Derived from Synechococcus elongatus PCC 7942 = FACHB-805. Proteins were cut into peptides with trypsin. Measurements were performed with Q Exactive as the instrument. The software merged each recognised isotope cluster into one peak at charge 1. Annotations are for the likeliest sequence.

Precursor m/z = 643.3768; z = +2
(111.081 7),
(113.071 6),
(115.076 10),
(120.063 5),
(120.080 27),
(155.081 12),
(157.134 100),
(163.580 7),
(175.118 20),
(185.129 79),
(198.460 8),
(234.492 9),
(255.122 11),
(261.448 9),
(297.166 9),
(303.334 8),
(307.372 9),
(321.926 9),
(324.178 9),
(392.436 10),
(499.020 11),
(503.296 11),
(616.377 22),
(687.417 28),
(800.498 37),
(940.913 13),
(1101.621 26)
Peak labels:
- a2, 157.134
- y1, 175.118
- b2, 185.129
- y4, 503.296
- y5, 616.377
- y6, 687.417
- y7, 800.498
- y10, 1101.621
Possible sequences:
1. AIATELAIQTVR - 99%
Modifications: none
Theoretical neutral mass: 1284.7402 Da
Precursor error: -0.9 ppm
Explained intensity: 63%
Measured neutral mass: 1284.739 Da